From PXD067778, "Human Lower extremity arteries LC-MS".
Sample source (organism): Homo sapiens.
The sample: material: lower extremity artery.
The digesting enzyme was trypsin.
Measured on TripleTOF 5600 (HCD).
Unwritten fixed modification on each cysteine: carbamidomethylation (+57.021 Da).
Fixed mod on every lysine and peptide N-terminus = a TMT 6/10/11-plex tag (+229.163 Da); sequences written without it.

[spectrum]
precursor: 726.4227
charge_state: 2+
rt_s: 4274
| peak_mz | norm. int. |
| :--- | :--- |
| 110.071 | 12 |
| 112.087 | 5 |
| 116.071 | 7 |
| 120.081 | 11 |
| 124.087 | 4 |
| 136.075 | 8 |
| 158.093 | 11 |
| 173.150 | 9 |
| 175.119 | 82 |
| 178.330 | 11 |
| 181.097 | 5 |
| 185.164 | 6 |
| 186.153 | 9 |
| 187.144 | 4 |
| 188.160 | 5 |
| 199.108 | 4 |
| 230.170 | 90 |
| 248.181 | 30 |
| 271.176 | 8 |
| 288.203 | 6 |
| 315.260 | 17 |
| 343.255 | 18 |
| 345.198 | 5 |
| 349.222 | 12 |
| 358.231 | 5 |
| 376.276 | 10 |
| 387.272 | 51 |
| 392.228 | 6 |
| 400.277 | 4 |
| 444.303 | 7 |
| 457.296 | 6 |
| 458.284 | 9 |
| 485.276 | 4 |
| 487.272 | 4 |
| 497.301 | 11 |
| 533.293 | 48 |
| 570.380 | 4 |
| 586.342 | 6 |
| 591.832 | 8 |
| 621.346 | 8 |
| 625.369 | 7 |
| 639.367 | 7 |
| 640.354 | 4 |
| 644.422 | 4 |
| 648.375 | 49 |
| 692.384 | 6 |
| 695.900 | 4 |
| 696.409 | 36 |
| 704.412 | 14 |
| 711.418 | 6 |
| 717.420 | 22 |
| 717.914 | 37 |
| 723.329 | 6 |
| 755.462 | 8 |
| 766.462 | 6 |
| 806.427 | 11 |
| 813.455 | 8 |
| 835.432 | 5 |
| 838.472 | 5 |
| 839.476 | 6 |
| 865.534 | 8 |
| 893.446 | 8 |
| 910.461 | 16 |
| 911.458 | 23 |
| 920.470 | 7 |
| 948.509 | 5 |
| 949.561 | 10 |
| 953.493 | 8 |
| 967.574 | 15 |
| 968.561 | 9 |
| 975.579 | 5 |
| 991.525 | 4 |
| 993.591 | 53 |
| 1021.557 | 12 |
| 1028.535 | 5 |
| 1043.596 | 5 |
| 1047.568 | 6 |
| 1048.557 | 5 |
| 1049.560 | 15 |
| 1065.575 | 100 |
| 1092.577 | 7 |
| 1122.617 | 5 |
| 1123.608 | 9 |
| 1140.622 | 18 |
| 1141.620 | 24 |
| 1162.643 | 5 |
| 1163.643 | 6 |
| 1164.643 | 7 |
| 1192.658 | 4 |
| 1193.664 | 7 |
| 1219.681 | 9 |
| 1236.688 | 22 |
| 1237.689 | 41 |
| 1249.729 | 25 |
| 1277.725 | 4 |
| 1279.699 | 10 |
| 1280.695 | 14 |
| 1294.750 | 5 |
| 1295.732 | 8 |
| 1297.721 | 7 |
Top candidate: ITLSQVGDVLR + a sodium ion in place of a proton (+21.982 Da) (site open)
P(correct): 90%
Protein match: Myosin light chain 1/3, skeletal muscle isoform (MYL1, P05976)
Protein positions: 70-80
Organism: Homo sapiens
Peak annotations: 1065.575 is b8+ | 230.170 is intact tag | 175.119 is y1+ | 387.272 is y3+ | 717.914 is precursor-NH3++ | 1249.729 is a10+ | 717.420 is precursor-H2O++ | 343.255 is b1+ | 315.260 is a1+ | 158.093 is y1-NH3+ | 271.176 is y2-NH3+ | 444.303 is b2+ | 1164.643 is b9+ | 1092.577 is y10-NH3+ | 1047.568 is b8-H2O+ | 288.203 is y2+ | 112.087 is R-NH3 immonium | 1048.557 is b8-NH3+ | 1277.725 is b10+ | 991.525 is y9-NH3+ | 644.422 is b4+